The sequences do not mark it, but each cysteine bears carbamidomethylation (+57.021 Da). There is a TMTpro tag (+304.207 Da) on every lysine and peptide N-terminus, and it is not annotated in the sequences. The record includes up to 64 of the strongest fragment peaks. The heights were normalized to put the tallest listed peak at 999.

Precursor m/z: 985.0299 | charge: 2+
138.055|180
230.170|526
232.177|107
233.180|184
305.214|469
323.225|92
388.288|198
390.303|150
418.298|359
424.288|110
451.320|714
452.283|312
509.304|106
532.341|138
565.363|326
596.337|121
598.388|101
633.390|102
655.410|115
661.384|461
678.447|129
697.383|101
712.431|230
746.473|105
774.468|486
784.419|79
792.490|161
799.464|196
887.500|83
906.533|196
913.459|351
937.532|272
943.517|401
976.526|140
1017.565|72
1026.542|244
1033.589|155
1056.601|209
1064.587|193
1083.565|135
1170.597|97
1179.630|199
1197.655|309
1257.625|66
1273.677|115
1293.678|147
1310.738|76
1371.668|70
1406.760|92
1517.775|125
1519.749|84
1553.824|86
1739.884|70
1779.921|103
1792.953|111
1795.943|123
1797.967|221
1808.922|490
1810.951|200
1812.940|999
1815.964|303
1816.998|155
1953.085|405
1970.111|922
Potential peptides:
1. FGSTSELGSSGGFK, probability 99%
Mods: only the fixed ones
Calculated mass: 1968.0450 Da
Mass error: +0.1 ppm
Intensity explained: 30%
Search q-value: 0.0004
From protein: Nuclear pore complex protein Nup153 (NUP153, A0A9F5N4T6)
Protein's organism: Python bivittatus
Neutral mass: 1968.045 Da
Residues the ladder does not order: none
Peak identities:
451.320 → y1
598.388 → y2
655.410 → y3
712.431 → y4
799.464 → y5
943.517 → y7
1056.601 → y8
1517.775 → y13
452.283 → b1
509.304 → b2
596.337 → b3
697.383 → b4
784.419 → b5
913.459 → b6
1026.542 → b7
1083.565 → b8
1170.597 → b9
1257.625 → b10
1371.668 → b12
424.288 → a1
305.214 → cleaved tag

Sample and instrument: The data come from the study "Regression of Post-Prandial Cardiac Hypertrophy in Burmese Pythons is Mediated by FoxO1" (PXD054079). Sample from Python bivittatus. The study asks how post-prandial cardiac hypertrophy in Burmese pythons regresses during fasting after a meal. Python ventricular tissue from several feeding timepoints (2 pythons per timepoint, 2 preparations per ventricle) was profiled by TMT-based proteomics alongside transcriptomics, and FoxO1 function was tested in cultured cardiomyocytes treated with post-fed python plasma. Recorded for this sample: material: heart ventricle tissue; mixed: pooled feeding timepoints (TMT multiplex). The enzyme used for digestion was trypsin. Which instrument? Q Exactive HF-X. Multiply charged fragments may be listed at their singly charged m/z, since the data were charge-deconvoluted.